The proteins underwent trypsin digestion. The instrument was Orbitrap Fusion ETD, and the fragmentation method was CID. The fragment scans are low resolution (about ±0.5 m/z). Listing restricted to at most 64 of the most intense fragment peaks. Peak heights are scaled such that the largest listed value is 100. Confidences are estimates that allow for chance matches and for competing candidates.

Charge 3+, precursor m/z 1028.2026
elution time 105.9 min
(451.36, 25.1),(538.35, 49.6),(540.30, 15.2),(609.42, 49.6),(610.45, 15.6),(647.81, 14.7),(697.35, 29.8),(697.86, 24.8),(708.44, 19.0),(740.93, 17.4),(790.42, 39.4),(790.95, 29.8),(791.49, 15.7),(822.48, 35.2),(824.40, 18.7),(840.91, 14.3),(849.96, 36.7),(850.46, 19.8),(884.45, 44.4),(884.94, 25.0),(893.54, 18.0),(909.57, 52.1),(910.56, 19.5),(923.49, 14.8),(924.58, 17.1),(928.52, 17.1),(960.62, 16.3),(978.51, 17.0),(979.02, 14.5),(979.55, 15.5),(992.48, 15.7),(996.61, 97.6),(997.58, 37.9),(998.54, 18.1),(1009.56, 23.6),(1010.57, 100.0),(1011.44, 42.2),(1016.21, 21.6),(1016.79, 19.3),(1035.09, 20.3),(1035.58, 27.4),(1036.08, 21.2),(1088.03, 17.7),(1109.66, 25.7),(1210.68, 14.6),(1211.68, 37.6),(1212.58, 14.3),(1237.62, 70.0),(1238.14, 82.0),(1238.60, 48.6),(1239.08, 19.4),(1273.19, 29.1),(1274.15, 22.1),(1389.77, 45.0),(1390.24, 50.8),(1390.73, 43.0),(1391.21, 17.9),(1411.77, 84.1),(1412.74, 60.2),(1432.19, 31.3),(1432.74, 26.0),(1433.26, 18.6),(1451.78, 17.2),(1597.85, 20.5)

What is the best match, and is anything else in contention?
[iTRAQ8plex]-M[Oxidation]SGDLSSNVTVSVTSSTISSNVASK[iTRAQ8plex], 99%

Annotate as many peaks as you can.
- y1, 451.36
- y2, 538.35
- y3, 609.42
- y4, 708.44
- y5, 822.48
- y6, 909.57
- y7, 996.61
- y8, 1109.66
- y9, 1210.68
- b5, 824.40
- b9, 1211.68
- b11, 1411.77
- b13, 1597.85
- b14^2, 849.96
- b19^2, 1088.03
- b22^2, 1237.62
- b12-18^2, 740.93
- b13-18^2, 790.42
- b14-18^2, 840.91
- b15-18^2, 884.45
- b15^2 or b6-18, 893.54
- b17-18^2 or y7-18, 978.51
- y3+i, 610.45
- y6+i, 910.56
- y7+i, 997.58
- b9+i, 1212.58
- b11+i, 1412.74

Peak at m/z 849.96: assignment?
The peak at m/z 849.96 is the ion b14^2, which here means the first 14 residues (MSGDLSSNVTVSVT), charge 2+.

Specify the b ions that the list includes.
b5, b9, b11, b13, b14, b19 and b22.

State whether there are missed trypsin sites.
No missed sites.

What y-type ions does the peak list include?
y1, y2, y3, y4, y5, y6, y7, y8 and y9.